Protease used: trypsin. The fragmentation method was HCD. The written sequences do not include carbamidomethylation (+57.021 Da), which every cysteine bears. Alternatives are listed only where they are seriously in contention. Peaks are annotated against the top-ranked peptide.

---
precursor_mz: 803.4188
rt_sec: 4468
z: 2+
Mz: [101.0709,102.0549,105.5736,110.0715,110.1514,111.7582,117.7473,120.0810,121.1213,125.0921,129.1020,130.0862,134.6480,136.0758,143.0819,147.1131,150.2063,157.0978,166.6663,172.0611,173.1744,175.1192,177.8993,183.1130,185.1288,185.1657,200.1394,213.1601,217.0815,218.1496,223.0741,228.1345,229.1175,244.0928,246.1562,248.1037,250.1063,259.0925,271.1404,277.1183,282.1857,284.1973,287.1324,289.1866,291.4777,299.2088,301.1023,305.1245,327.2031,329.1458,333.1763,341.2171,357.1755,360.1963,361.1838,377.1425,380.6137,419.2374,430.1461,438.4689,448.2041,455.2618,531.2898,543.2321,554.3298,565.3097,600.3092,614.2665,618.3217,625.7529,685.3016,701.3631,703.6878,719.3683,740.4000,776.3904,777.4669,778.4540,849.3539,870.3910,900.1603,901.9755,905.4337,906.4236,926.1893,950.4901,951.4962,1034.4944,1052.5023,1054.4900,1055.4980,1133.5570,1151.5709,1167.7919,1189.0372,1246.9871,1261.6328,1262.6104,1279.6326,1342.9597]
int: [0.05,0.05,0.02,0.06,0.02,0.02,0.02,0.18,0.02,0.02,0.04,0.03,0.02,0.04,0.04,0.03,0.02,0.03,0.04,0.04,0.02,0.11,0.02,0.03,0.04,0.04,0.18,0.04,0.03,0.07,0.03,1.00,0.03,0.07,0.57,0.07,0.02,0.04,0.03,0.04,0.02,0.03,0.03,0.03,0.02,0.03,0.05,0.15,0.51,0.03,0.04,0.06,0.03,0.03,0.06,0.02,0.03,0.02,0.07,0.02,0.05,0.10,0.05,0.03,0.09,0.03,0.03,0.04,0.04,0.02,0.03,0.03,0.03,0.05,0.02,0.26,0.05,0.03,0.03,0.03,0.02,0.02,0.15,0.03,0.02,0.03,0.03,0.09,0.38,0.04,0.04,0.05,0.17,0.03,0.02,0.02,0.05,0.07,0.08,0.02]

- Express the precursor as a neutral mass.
  1604.823 Da. Working: subtract the proton mass 1.00728 from the m/z, then multiply by 2.

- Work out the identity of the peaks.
  175.1192 = y1 +R; 246.1562 = y2 +A; 361.1838 = y3 +D; 531.2898 = y5 +GI; 618.3217 = y6 +S; 719.3683 = y7 +T; 776.3904 = y8 +G; 905.4337 = y9 +E; 1052.5023 = y10 +F; 1151.5709 = y11 +V; 1279.6326 = y12 +Q; 228.1345 = b2 +(carb)-AI; 327.2031 = b3 +V; 455.2618 = b4 +Q; 554.3298 = b5 +V; 600.3092 = y6-H2O; 701.3631 = y7-H2O; 1034.4944 = y10-H2O; 1133.5570 = y11-H2O; 1262.6104 = y12-NH3; 200.1394 = a2; 299.2088 = a3; 185.1657 = int. IV-CO; 213.1601 = int. IV; 229.1175 = int. ID; 277.1183 = int. FE; 341.2171 = int. IVQ; 357.1755 = int. GIDA; 101.0709 = immonium Q; 102.0549 = immonium E; 120.0810 = immonium F

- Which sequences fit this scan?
  1. (carb)-AIVQVFEGTSGIDAR	high, 99%